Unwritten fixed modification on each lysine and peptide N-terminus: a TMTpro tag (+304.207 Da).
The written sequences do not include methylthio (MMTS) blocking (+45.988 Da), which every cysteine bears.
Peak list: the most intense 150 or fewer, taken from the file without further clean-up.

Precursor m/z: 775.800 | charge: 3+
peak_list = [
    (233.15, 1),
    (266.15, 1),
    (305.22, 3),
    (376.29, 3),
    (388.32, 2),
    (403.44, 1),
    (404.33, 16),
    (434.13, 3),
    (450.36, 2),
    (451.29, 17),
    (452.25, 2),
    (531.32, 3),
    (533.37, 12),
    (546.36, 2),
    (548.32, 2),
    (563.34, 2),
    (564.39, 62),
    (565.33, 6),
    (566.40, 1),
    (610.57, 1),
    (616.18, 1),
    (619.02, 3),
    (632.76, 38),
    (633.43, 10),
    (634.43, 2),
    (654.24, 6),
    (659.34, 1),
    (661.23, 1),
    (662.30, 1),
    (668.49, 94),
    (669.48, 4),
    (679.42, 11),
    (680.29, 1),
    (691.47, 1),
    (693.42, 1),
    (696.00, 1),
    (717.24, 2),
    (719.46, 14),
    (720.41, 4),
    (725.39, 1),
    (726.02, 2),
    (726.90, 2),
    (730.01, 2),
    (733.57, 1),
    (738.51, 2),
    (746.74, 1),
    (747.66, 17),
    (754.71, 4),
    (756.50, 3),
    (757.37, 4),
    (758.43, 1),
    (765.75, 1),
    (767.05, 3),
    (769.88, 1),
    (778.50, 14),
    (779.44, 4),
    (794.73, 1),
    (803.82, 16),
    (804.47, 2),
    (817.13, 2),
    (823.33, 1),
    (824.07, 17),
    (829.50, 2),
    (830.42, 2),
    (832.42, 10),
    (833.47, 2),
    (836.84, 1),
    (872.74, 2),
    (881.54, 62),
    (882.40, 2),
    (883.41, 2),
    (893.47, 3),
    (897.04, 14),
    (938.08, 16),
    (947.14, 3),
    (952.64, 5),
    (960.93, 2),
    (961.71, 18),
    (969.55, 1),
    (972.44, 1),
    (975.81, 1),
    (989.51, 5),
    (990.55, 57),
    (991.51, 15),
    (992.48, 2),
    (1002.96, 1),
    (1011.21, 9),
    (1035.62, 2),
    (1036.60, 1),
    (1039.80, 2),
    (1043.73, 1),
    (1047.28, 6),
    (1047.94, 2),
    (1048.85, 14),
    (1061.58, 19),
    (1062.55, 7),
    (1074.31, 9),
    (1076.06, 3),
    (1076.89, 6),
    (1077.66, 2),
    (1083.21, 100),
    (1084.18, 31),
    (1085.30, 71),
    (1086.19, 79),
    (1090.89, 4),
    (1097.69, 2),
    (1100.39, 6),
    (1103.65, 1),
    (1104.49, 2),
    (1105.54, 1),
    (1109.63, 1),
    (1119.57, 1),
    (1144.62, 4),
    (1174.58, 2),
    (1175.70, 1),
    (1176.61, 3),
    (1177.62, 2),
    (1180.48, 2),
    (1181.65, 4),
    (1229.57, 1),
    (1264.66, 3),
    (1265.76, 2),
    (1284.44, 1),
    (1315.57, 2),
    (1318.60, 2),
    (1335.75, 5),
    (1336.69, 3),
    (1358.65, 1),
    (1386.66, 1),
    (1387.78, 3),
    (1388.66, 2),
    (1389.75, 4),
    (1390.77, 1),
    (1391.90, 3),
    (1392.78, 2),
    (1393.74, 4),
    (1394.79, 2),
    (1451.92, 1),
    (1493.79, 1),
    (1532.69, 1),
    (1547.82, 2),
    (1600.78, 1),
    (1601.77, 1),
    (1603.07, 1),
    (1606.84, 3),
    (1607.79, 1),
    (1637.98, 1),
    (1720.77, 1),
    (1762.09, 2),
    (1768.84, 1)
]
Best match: VEGEIKAPDVDIK
Confidence in the match: 0.99
Also possible: none
Modifications: only the fixed ones
Elemental formula: C86[13C]21H180N18[15N]6O31
Monoisotopic mass: 2324.3773 Da
Matched intensity: 52%
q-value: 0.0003
Protein: Neuroblast differentiation-associated protein AHNAK (AHNAK, Q09666)
Species: Homo sapiens
Stretches of unproven order: G3-E4
What each peak is:
451.29: y(1)
564.39: y(2)
679.42: y(3)
778.50: y(4)
893.47: y(5)
990.55: y(6)
1061.58: y(7)
531.32: y(7)^2
747.66: y(8)^2
803.82: y(9)^2
897.04: y(11)^2
961.71: y(12)^2
404.33: b(1)
533.37: b(2)
719.46: b(4)
832.42: b(5)
1264.66: b(6)
632.76: b(6)^2
1335.75: b(7)
668.49: b(7)^2
824.07: b(10)^2
881.54: b(11)^2
938.08: b(12)^2
952.64: y(12)-H2O^2
376.29: a(1)
452.25: y(1) iso1
565.33: y(2) iso1
680.29: y(3) iso1
720.41: b(4) iso1
779.44: y(4) iso1
833.47: b(5) iso1
991.51: y(6) iso1
1062.55: y(7) iso1
1265.76: b(6) iso1
1336.69: b(7) iso1

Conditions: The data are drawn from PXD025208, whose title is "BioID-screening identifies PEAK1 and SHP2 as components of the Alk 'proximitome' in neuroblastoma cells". Taxonomy: Homo sapiens. The sample: strain: neuroblastoma cell line expressing inducible ALK-BirA*; material: cells; extract: streptavidin pull-down of biotinylated proteins. The peptides come from proteins digested with trypsin. The instrument was Orbitrap Fusion Lumos, and the fragmentation method was CID. Fragments were measured at unit resolution, so match them within 0.5 m/z.